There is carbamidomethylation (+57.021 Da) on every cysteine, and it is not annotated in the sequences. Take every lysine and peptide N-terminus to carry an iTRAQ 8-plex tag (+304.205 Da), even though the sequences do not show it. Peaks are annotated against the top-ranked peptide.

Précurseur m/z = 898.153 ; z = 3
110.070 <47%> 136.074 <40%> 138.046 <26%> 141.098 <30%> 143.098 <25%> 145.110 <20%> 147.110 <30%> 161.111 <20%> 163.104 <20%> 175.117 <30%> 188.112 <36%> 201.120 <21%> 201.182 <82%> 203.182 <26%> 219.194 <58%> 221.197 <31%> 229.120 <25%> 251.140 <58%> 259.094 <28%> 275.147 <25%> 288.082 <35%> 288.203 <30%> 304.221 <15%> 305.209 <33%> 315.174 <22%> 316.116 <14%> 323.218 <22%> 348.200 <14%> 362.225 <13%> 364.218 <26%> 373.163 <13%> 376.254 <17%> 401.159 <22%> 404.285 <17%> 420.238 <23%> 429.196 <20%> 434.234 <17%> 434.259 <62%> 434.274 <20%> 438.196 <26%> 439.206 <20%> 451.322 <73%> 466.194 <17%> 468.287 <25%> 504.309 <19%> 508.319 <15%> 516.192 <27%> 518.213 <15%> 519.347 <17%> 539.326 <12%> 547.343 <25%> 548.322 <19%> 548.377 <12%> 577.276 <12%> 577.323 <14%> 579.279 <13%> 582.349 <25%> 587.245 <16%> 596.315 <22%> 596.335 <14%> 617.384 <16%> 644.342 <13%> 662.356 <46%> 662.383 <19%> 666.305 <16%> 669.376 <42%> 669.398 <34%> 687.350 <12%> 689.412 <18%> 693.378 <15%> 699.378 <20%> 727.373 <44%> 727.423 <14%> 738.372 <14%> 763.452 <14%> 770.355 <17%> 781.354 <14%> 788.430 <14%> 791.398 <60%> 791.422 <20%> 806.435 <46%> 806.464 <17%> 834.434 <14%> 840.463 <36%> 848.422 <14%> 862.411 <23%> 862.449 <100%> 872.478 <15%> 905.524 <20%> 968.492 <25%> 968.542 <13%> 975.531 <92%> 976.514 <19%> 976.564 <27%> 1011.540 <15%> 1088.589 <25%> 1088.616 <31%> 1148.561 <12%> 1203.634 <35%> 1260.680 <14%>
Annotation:
| m/z | ion |
|---|---|
| 110.070 | immonium H |
| 316.116 | int DEA |
| 434.259 | b1+ |
| 451.322 | y1+ |
| 519.347 | a2+ |
| 547.343 | b2+ |
| 582.349 | y2+ |
| 662.356 | b3+ |
| 669.398 | y3+ |
| 788.430 | y4-H2O+ |
| 791.398 | b4+ |
| 806.464 | y4+ |
| 862.449 | b5+ |
| 905.524 | y5+ |
| 975.531 | b6+ |
| 976.564 | y6+ |
| 1088.616 | b7+ |
| 1203.634 | b8+ |
| 1260.680 | b9+ |
Top hit: EIDEALIN(+0.98)GDIDIAVHSMK
Estimated confidence: 0.45
Could also be: EIDEALINGDIDIAVHSMK selected as M+1 (confidence 0.45)
Measured neutral mass: 2691.437 Da

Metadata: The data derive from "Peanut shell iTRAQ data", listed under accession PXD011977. Derived from Arachis hypogaea. The sample: run type: fraction series; material: shell; extract: high-pH reversed-phase peptide fraction; itraq channels: mixed treatment conditions. The protease here was trypsin. Data were collected on TripleTOF 5600.